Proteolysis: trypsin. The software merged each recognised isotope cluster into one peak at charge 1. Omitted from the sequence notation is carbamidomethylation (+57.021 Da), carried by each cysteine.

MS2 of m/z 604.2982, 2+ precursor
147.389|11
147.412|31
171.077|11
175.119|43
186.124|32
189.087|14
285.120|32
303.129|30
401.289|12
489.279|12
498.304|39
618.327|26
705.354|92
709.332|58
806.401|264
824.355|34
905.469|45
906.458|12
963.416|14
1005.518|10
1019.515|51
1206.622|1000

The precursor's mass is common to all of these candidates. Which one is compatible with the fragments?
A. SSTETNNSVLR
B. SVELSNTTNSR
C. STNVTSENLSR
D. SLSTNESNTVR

C - STNVTSENLSR.

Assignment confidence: 99%
Fragment assignments: 806.40 is y7 | 705.35 is y6 | 1019.52 is y9 | 905.47 is y8 | 175.12 is y1 | 285.12 is b3-18 | 303.13 is b3 | 618.33 is y5 | 189.09 is b2 | 489.28 is y4 | 171.08 is b2-18